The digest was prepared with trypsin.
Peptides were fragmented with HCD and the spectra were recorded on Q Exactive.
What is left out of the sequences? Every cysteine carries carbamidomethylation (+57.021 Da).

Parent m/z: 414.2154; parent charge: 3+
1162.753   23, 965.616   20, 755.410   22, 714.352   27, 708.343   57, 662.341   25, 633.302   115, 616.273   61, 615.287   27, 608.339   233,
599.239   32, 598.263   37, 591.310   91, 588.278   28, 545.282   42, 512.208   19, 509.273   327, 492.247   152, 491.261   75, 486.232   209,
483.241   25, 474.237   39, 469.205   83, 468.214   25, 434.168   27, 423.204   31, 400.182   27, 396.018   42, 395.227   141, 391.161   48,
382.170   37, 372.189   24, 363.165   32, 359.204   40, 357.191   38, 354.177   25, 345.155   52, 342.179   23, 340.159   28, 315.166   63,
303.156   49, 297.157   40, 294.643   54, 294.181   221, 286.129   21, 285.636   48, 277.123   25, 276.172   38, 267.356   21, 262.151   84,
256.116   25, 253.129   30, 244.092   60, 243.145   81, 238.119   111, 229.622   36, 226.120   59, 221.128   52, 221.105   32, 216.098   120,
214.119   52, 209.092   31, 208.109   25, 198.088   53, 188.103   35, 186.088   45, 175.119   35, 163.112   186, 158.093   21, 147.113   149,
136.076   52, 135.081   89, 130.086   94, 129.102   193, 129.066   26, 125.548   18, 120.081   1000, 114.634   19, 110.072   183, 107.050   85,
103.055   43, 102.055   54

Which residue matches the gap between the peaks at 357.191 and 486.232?
The match is glutamate (E): gap 129.041, residue mass 129.043.

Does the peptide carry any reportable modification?
No, there is none to report.

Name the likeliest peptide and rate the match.
- NKNEFVNTFK	0.99

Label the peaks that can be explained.
147.11 is y(1); 294.18 is y(2); 395.23 is y(3); 509.27 is y(4); 608.34 is y(5); 755.41 is y(6); 243.15 is b(2); 357.19 is b(3); 486.23 is b(4); 633.30 is b(5); 474.24 is b(8)²⁺; 129.10 is y(1)-H2O; 130.09 is y(1)-NH3; 276.17 is y(2)-H2O; 491.26 is y(4)-H2O; 492.25 is y(4)-NH3; 591.31 is y(5)-NH3; 226.12 is b(2)-NH3; 340.16 is b(3)-NH3; 469.21 is b(4)-NH3; 615.29 is b(5)-H2O; 616.27 is b(5)-NH3; 714.35 is b(6)-H2O; 188.10 is int(NT-CO); 198.09 is int(NT-H2O); 214.12 is int(VN); 216.10 is int(NT); 244.09 is int(NE); 297.16 is int(VNT-H2O); 315.17 is int(VNT); 345.16 is int(NTF-H2O); 354.18 is int(KNE-H2O); 363.17 is int(NTF); 372.19 is int(KNE); 391.16 is int(NEF); 102.06 is Imm-E; 120.08 is Imm-F

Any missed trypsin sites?
No cut occurred after K2, so the count is 1.

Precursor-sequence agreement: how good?
The calculated value is m/z 414.2155, and the resulting error is -0.3 ppm.

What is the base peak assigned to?
m/z 120.081 = Imm-F; the immonium ion of phenylalanine.